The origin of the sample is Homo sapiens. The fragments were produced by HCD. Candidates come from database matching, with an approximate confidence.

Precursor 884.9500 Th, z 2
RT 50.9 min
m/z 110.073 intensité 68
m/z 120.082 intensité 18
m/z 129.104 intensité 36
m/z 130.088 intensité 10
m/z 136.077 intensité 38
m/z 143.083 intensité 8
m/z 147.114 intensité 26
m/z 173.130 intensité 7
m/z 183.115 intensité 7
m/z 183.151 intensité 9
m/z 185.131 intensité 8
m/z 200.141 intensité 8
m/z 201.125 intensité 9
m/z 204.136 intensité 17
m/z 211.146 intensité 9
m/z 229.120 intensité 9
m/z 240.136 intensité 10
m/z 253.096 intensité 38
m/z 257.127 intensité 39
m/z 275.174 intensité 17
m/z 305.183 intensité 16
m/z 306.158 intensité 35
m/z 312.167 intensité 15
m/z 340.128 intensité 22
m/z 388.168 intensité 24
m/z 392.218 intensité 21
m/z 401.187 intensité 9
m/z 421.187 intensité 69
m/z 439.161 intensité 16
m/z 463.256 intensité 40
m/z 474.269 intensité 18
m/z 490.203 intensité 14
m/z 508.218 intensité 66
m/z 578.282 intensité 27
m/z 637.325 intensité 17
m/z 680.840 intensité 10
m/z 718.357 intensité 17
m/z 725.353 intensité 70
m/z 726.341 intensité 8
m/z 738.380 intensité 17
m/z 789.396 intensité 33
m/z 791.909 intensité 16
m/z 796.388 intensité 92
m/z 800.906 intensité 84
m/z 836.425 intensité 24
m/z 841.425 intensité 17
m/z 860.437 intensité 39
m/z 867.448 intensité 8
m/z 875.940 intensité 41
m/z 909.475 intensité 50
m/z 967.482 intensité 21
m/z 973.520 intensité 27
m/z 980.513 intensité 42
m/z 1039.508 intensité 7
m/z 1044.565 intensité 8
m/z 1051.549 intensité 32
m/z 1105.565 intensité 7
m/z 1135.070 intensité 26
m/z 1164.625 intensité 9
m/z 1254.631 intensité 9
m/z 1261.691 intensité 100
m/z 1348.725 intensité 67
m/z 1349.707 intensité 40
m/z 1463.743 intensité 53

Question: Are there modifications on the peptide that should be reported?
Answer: No, there is none to report.

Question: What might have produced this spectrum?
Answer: PAHDSPLAALAFDASGTK
Probability correct: 0.99
Lower-ranked matches: -

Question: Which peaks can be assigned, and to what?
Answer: 110.073 = immonium H | 120.082 = immonium F | 129.104 = y1-H2O+ | 130.088 = y1-NH3+ | 143.083 = int AA | 147.114 = y1+ | 183.151 = int PL-CO | 185.131 = int LA | 211.146 = int PL | 253.096 = int HD | 305.183 = y3+ | 306.158 = b3+ | 340.128 = int HDS | 392.218 = y4+ | 421.187 = b4+ | 463.256 = y5+ | 490.203 = b5-H2O+ | 508.218 = b5+ | 578.282 = y6+ | 718.357 = b7+ | 725.353 = y7+ | 789.396 = b8+ | 791.909 = y16-H2O++ | 796.388 = y8+ | 800.906 = y16++ | 836.425 = y17++ | 860.437 = b9+ | 875.940 = p-H2O++ | 909.475 = y9+ | 973.520 = b10+ | 980.513 = y10+ | 1044.565 = b11+ | 1051.549 = y11+ | 1164.625 = y12+ | 1261.691 = y13+ | 1348.725 = y14+ | 1463.743 = y15+

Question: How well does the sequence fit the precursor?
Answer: We calculate m/z 884.9469, so the error is +3.6 ppm.

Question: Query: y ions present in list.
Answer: y1, y3, y4, y5, y6, y7, y8, y9, y10, y11, y12, y13, y14, y15, y16 and y17.

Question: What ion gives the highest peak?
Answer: The annotation at m/z 1261.691 is y13+, which stands for the last 13 residues (PLAALAFDASGTK), charge 1+.